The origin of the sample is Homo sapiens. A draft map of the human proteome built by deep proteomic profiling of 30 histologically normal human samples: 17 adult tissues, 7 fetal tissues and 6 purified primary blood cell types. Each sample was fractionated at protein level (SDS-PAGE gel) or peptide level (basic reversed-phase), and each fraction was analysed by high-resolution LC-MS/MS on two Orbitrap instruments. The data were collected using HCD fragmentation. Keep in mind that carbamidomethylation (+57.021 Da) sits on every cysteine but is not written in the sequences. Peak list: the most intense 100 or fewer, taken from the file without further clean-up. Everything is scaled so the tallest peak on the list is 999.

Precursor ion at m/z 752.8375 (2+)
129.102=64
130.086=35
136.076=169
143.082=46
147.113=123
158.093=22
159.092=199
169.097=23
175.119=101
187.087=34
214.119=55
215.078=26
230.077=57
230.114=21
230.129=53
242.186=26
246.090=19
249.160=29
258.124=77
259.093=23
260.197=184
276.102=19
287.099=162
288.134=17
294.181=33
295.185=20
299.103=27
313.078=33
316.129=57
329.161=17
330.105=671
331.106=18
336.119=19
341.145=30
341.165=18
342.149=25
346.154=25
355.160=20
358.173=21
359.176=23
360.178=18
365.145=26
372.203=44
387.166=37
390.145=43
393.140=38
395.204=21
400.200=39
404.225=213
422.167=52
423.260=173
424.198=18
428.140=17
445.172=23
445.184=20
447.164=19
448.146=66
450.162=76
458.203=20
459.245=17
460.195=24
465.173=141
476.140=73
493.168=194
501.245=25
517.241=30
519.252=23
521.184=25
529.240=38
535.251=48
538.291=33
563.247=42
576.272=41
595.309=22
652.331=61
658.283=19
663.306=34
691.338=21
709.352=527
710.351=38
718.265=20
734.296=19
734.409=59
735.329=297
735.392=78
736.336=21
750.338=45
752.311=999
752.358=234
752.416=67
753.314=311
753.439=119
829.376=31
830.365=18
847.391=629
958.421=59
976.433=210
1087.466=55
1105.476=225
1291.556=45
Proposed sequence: AAAWEEPSSGN(deam)GTAR
Certainty: confident
Other candidates: none found
Elemental formula: C62H93N19O25; Monoisotopic mass: 1503.6590 Da; Intensity explained: 28%; Backbone bonds with an ion: 11 of 14; Taxon: Homo sapiens; Neutral mass: 1503.660 Da; Order not fixed by the main ion series: G12-A14
Peaks accounted for: 175.119 y1; 404.225 y4; 519.252 y5; 576.272 y6; 663.306 y7; 750.338 y8; 847.391 y9; 424.198 y9 2+; 976.433 y10; 1105.476 y11; 1291.556 y12; 143.082 b2; 214.119 b3; 400.200 b4; 529.240 b5; 658.283 b6; 158.093 y1-NH3; 501.245 y5-H2O; 829.376 y9-H2O; 830.365 y9-NH3; 958.421 y10-H2O; 1087.466 y11-H2O; 372.203 a4; 230.077 int(GN(deam)G); 230.114 int(GTA); 329.161 int(AAW); 387.166 int(AWE); 445.172 int(WEE); 458.203 int(AAWE); 159.092 Imm-W